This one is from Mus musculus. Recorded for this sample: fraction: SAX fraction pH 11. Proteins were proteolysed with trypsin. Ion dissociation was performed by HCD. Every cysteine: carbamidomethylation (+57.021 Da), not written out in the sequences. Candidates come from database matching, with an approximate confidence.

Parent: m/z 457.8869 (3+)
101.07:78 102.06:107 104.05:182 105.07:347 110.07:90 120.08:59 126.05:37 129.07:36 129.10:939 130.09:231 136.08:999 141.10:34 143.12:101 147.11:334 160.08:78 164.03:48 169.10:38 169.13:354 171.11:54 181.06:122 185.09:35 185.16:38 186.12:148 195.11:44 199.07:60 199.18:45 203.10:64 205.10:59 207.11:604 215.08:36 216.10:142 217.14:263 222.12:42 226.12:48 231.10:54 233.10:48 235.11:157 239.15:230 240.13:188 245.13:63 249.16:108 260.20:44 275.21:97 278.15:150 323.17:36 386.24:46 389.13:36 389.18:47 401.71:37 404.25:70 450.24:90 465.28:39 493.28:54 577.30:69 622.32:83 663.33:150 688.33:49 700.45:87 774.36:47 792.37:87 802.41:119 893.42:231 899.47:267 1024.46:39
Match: AYLMTEGSDEKK (high)
Mods: none | Monoisotopic mass: 1370.6388 Da | Error: +0.1 ppm | Intensity explained: 50% | From protein: Mitofusin-1 (Mfn1, Q811U4) | Residues: 123-134 | Protein's organism: Mus musculus | Measured neutral mass: 1370.639 Da | Stretches of unproven order: A1-Y2, G7-D9
Annotation: 102.06 = Imm-E, 104.05 = Imm-M, 129.10 = y1-H2O, 130.09 = y1-NH3, 136.08 = Imm-Y, 147.11 = y1, 207.11 = a2, 235.11 = b2, 275.21 = y2, 386.24 = y3-H2O, 389.13 = EGSD internal, 404.25 = y3, 663.33 = y6, 774.36 = y7-H2O, 792.37 = y7, 893.42 = y8, 1024.46 = y9